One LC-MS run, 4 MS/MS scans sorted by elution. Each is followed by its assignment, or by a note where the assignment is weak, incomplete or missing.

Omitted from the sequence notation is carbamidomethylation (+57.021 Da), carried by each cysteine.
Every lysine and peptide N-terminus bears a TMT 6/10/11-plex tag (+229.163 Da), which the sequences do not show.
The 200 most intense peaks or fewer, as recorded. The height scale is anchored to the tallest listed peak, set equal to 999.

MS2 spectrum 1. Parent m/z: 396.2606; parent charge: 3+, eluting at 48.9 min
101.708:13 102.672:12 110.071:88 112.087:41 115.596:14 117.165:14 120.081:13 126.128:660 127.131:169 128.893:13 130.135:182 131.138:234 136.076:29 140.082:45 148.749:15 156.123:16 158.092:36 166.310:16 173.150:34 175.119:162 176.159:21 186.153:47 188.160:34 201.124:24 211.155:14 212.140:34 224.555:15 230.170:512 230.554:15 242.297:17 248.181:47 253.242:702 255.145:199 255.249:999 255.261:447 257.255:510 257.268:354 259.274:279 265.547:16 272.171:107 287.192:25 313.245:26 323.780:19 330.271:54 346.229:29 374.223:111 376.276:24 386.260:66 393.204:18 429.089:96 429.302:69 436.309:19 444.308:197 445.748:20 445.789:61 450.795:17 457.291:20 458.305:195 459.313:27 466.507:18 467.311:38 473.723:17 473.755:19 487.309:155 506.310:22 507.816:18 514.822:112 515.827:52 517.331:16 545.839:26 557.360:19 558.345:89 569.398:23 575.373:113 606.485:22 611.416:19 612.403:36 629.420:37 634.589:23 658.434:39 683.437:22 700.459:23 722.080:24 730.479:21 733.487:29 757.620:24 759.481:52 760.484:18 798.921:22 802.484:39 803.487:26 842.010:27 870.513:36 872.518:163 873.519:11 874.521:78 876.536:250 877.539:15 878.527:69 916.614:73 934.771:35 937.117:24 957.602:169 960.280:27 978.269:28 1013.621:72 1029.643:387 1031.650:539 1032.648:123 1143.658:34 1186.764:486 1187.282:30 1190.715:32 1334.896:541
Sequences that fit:
  GSLAKPR | fairly high, 85%
Mods: only the fixed ones
Chemical formula: C47[13C]8H97N13[15N]2O13
Specificity: one end was not made by the enzyme
Residues whose order the peaks leave open: none
Peak labels:
* 175.119 = y1
* 272.171 = y2
* 700.459 = y4
* 450.795 = y6++
* 287.192 = b1
* 374.223 = b2
* 487.309 = b3
* 558.345 = b4
* 458.305 = b5++
* 158.092 = y1-NH3
* 255.145 = y2-NH3
* 611.416 = y3-H2O
* 612.403 = y3-NH3
* 683.437 = y4-NH3
* 346.229 = a2
* 1186.764 = precursor
* 112.087 = imm(R-NH3)
* 230.170 = whole tag
* 126.128 = reporter
* 127.131 = reporter
* 130.135 = reporter
* 131.138 = reporter

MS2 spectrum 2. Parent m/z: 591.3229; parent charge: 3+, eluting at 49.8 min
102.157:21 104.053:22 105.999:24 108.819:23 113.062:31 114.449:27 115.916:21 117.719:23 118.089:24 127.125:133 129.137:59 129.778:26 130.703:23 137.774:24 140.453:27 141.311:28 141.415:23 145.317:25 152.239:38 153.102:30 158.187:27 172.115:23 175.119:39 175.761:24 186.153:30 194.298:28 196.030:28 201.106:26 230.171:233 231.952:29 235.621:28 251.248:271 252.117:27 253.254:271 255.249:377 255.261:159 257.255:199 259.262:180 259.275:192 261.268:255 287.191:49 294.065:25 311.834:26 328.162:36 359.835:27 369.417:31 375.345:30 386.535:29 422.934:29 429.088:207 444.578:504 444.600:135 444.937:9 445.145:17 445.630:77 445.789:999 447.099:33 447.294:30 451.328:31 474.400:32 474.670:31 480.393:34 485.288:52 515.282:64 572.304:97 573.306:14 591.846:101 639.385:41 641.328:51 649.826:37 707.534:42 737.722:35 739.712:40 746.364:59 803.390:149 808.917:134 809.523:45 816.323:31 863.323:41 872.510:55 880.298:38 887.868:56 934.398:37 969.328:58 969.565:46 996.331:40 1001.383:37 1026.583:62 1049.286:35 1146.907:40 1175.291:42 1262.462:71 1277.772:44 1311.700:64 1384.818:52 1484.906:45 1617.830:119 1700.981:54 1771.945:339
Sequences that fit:
  GPMGSSGPP[Oxidation]GKP[Oxidation]GR | low, 40%
Peak labels:
* 175.119 = y1
* 872.510 = y6
* 969.565 = y7
* 485.288 = y7++
* 1026.583 = y8
* 287.191 = b1
* 515.282 = b3
* 572.304 = b4
* 746.364 = b6
* 803.390 = b7
* 328.162 = y3-NH3
* 641.328 = b5-H2O
* 1771.945 = precursor
* 104.053 = imm(M)
* 230.171 = whole tag
* 127.125 = reporter
* 129.137 = reporter
* 573.306 = b4 isotope

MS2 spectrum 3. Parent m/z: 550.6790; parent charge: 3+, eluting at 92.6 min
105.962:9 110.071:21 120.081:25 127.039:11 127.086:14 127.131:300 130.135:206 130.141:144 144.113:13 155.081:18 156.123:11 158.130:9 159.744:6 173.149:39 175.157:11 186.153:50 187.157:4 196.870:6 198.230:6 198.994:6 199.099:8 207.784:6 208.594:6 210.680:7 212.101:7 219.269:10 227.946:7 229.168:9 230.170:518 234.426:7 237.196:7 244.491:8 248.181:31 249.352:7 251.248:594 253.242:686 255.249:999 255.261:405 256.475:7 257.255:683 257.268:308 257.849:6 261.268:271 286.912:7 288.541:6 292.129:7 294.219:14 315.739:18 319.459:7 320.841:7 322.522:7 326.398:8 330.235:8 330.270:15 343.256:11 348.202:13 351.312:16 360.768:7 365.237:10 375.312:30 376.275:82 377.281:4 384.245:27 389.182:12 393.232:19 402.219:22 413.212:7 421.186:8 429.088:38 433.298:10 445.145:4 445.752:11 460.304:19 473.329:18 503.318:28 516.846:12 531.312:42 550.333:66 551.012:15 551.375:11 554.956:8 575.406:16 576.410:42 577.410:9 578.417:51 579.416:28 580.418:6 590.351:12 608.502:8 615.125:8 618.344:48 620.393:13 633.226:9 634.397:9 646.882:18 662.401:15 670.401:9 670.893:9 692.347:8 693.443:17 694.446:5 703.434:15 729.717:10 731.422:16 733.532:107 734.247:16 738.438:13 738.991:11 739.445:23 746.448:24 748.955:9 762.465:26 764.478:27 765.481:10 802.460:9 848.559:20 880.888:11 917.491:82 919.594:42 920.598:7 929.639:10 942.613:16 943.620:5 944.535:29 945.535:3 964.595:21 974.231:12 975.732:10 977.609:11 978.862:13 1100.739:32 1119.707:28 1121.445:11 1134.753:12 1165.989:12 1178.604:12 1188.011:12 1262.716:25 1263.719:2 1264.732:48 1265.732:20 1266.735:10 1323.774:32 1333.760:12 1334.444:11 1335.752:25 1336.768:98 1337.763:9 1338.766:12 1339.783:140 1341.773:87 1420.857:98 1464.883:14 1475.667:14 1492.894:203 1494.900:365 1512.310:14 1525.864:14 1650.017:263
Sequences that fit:
  PGFSIADKK | fairly high, 90%
Mods: only the fixed ones
Chemical formula: C68[13C]12H131N14[15N]3O19
Residues whose order the peaks leave open: none
Peak labels:
* 376.275 = y1
* 733.532 = y2
* 848.559 = y3
* 919.594 = y4
* 460.304 = y4++
* 516.846 = y5++
* 1119.707 = y6
* 662.401 = y8++
* 384.245 = b2
* 531.312 = b3
* 618.344 = b4
* 731.422 = b5
* 802.460 = b6
* 917.491 = b7
* 503.318 = a3
* 590.351 = a4
* 703.434 = a5
* 1650.017 = precursor
* 120.081 = imm(F)
* 230.170 = whole tag
* 127.131 = reporter
* 130.135 = reporter
* 130.141 = reporter
* 377.281 = y1 isotope
* 920.598 = y4 isotope

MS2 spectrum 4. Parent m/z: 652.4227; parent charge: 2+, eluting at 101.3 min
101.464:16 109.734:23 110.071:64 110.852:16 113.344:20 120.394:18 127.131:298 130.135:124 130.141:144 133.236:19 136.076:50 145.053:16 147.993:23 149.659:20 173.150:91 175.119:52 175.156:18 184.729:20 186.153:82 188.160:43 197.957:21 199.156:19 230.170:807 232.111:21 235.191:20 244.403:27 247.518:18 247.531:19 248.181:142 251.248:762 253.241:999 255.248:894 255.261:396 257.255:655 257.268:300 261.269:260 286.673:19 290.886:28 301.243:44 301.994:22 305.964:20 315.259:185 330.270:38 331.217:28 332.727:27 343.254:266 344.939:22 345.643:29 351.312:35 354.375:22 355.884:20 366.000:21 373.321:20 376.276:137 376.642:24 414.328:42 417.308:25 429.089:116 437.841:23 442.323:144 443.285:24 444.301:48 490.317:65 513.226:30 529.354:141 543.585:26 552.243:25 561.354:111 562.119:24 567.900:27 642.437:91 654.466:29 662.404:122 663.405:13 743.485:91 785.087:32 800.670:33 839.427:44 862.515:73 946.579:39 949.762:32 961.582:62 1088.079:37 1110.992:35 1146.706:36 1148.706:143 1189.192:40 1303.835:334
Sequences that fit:
  LVSITANK | high, 99%
Mods: only the fixed ones
Chemical formula: C53[13C]8H108N12[15N]2O16
Specificity: one end was not made by the enzyme
Residues whose order the peaks leave open: none
Peak labels:
* 376.276 = y1
* 490.317 = y2
* 561.354 = y3
* 662.404 = y4
* 862.515 = y6
* 961.582 = y7
* 343.254 = b1
* 442.323 = b2
* 529.354 = b3
* 642.437 = b4
* 743.485 = b5
* 315.259 = a1
* 414.328 = a2
* 1303.835 = precursor
* 230.170 = whole tag
* 127.131 = reporter
* 130.135 = reporter
* 130.141 = reporter
* 663.405 = y4 isotope

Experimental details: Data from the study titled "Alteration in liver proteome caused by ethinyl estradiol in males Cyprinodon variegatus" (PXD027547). The analysed material came from Cyprinodon variegatus. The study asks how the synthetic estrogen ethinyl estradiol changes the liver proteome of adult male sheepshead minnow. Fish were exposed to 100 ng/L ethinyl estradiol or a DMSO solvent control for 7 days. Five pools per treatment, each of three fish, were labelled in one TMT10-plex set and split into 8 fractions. Sample details: run type: fraction series; material: liver; sex: male; TMT mix: 5 ethinyl estradiol 100 ng/L pools and 5 solvent control (DMSO) pools; time: 7 days exposure. Digestion was done with trypsin. Instrument for these spectra: LTQ Orbitrap Elite.